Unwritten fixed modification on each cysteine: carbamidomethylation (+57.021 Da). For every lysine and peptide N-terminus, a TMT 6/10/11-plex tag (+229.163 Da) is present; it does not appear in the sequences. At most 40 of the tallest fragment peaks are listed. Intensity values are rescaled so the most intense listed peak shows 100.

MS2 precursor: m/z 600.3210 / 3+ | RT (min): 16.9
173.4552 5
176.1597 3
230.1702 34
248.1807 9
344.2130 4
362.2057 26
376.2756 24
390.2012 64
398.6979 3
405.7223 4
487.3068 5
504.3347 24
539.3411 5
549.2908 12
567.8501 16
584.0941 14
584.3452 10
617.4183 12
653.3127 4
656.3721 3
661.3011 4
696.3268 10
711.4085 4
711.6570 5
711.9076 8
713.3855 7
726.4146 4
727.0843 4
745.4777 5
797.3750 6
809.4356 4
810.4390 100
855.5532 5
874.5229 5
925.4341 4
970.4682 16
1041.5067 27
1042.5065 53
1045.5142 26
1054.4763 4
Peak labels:
m/z 376.28: y1 +K
m/z 504.33: y2 +Q
m/z 617.42: y3 +I
m/z 745.48: y4 +Q
m/z 874.52: y5 +E
m/z 549.29: b3 +STM
m/z 696.33: b4 +M[+15.9949]
m/z 797.38: b5 +T
m/z 925.43: b6 +Q
m/z 1054.48: b7 +E
m/z 487.31: y2-NH3
m/z 230.17: tag ion
Ranking: {"STMM[+15.9949]TQEQIQK": "98%"}
Error: +2.3 ppm | Matched intensity: 25% | Neutral mass: 1797.941 Da

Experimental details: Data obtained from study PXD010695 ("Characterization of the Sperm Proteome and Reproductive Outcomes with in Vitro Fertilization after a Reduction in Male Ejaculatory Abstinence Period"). The material is from Homo sapiens. Recorded for this sample: material: sperm from semen; clinical group: normal. Proteolysis: trypsin. MS instrument: Orbitrap Fusion | fragmentation: HCD.